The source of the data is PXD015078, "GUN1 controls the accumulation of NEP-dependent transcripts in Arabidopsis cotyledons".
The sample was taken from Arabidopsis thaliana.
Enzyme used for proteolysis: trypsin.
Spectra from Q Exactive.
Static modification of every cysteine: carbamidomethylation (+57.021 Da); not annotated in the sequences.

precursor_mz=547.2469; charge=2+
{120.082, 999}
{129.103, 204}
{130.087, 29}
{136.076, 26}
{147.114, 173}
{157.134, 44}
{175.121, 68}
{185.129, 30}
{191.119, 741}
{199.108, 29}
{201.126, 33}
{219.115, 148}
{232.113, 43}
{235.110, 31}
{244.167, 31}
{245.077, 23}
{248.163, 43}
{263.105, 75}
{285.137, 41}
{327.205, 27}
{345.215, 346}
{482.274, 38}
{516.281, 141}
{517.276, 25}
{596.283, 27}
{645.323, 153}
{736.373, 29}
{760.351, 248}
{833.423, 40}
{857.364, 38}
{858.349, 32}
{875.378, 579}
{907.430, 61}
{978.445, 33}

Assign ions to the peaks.
120.08 [immonium F], 129.10 [y1-H2O+], 130.09 [y1-NH3+], 147.11 [y1+], 191.12 [a2+], 199.11 [int(PT)], 219.12 [b2+], 235.11 [int(FD-CO)], 245.08 [int(DE)], 248.16 [y2+], 263.11 [int(FD)], 327.21 [y3-H2O+], 345.22 [y3+], 516.28 [y5+], 645.32 [y6+], 760.35 [y7+], 857.36 [y8-H2O+], 858.35 [y8-NH3+], 875.38 [y8+]

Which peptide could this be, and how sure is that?
- AFDDEGNPTK: 0.99

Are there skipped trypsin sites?
Zero.

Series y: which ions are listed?
y1, y2, y3, y5, y6, y7 and y8.

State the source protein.
Glycine--tRNA ligase, chloroplastic/mitochondrial 2 (EDD1, Q8L785), residues 460 to 469; number of other genes with the same peptide: 3.